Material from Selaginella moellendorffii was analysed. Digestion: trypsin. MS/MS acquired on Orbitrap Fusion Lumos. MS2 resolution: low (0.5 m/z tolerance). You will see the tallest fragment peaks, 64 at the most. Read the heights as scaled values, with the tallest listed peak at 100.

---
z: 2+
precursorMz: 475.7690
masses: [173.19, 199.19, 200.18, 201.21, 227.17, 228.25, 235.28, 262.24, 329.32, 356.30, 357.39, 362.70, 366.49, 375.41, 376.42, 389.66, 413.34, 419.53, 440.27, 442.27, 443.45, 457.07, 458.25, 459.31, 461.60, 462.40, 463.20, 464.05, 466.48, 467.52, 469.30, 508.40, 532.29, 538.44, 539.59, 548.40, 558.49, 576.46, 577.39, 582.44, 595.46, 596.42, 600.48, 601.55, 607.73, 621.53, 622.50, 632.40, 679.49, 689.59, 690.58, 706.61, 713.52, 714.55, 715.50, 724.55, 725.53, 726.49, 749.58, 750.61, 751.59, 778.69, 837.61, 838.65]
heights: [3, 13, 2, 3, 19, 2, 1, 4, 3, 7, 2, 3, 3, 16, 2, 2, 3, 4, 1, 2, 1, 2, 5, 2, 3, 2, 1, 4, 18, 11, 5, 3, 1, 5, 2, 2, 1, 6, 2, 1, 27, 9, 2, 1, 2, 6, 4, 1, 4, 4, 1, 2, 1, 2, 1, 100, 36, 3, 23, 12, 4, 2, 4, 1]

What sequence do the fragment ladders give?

The precursor's neutral mass is 949.523 Da, given m/z 475.7690 and charge 2+.

Beginning at water plus a proton (19.018), read the y ions from the C-terminus:
y2 262.24: +243.22 = maybe D + K/Q, or E + N, or G + W, or R + S; order not shown
y3 375.41: +113.17 = L/I
y4 538.44: +163.03 = Y
y5 595.46: +57.02 = G
y6 724.55: +129.09 = E
y7 837.61: +113.06 = L/I
Gap between the last y ion and the whole peptide (MH+): 112.92 = L/I

b ladder, read from the N-terminal end, beginning with a proton (1.007):
b2 227.17: +226.16 = maybe E + P, or L/I + L/I; order not shown
b3 356.30: +129.13 = E
b4 413.34: +57.04 = G
b5 576.46: +163.12 = Y
b6 689.59: +113.13 = L/I
Last b ion to MH+ minus water: 242.93 = maybe D + K/Q, or E + N, or G + W, or R + S; order not shown

These steps get as far as LLEGYL<243.22>, leaving the gaps open. Read L as L or I.

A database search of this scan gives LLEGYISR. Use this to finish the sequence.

SR weighs 243.133, for the gap of 243.22.
Calculated mass 949.523 Da; observed 949.523 Da.

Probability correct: 99%
Annotation: 724.55 -> y6; 725.53 -> y6 isotope; 595.46 -> y5; 227.17 -> b2; 375.41 -> y3; 199.19 -> a2; 596.42 -> y5 isotope; 356.30 -> b3; 576.46 -> b5; 538.44 -> y4; 262.24 -> y2; 419.53 -> y7++; 837.61 -> y7; 689.59 -> b6; 413.34 -> b4; 548.40 -> a5; 376.42 -> y3 isotope; 539.59 -> y4 isotope; 838.65 -> y7 isotope; 690.58 -> b6 isotope